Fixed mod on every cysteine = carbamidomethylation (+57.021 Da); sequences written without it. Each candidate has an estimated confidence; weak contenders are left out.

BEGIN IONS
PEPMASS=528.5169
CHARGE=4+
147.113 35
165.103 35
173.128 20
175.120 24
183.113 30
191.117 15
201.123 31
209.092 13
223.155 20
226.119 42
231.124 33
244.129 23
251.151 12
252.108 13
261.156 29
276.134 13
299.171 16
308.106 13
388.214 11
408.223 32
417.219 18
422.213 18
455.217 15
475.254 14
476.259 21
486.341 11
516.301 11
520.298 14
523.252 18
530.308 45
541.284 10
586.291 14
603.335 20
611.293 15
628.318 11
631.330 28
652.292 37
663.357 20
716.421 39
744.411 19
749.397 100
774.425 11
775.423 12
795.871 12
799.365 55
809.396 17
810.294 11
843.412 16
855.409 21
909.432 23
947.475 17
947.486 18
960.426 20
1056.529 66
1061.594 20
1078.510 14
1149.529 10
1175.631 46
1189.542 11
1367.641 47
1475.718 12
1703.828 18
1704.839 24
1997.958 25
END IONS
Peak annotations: 147.113 -> y1+ +K, 261.156 -> y2+ +N, 408.223 -> y3+ +F, 523.252 -> y4+ +D, 652.292 -> y5+ +E, 799.365 -> y6+ +F, 1149.529 -> y9+ +VNH, 1367.641 -> y11+ +FA, 809.396 -> y13++ +HI, 628.318 -> y15+++ +KH, 1997.958 -> y16+ +D, 631.330 -> b5+, 744.411 -> b6+ +I, 1061.594 -> b9+ +FAV, 1175.631 -> b10+ +N, 1703.828 -> b14+, 244.129 -> y2-NH3+, 476.259 -> b4-H2O+, 843.412 -> b14-H2O++, 201.123 -> a2+, 603.335 -> a5+, 716.421 -> a6+, 422.213 -> AVNH internal, 516.301 -> KHHI internal, 1704.839 -> b14+ 13C
Top hit: LDKHHIFAVNHFEDFNK
Probability: 0.99
Alternative assignments: none in contention
Calculated monoisotopic mass: 2110.0385 Da
Precursor error: +0.0 ppm
Share of listed intensity explained: 44%
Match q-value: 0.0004
From protein: RRM domain-containing protein (NEMVEDRAFT_v1g113484, A7SCN6)
Protein's organism: Nematostella vectensis

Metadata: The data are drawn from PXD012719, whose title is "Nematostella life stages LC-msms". This sample is of Nematostella vectensis origin. The enzyme used for digestion was trypsin. The spectra were recorded on Q Exactive. The peak lists were processed by MaxQuant, which moves fragments of known charge to their 1+ m/z.